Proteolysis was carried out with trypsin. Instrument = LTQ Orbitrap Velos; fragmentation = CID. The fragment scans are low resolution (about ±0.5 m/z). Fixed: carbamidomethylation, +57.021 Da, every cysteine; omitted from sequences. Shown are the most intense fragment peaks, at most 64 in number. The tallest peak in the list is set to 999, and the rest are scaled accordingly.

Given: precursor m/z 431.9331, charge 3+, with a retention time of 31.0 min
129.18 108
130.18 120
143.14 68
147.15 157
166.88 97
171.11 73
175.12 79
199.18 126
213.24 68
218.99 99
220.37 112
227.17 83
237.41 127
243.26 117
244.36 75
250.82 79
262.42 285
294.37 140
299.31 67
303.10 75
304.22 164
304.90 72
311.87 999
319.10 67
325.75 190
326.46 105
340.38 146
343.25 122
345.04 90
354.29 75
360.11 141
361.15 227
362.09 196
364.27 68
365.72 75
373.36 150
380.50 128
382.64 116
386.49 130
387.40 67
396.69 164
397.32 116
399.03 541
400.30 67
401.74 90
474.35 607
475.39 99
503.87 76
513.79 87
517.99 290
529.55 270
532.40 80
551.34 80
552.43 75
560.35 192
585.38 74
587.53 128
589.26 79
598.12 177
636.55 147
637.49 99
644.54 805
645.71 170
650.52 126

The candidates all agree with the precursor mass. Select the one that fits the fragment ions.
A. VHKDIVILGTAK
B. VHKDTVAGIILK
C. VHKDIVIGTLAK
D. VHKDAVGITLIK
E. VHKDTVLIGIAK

D fits best. How many b and y ions match? 6 for A, 10 for B, 5 for C, 16 for D and 8 for E.

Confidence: high
Peak assignments:
m/z 147.15: y1
m/z 373.36: y3
m/z 474.35: y4
m/z 587.53: y5
m/z 644.54: y6
m/z 529.55: y10++
m/z 598.12: y11++
m/z 551.34: b5
m/z 650.52: b6
m/z 325.75: b6++
m/z 354.29: b7++
m/z 517.99: b10++
m/z 129.18: y1-H2O
m/z 130.18: y1-NH3
m/z 243.26: y2-NH3
m/z 399.03: y11+++ or y8-H2O++
m/z 475.39: y4 isotope
m/z 645.71: y6 isotope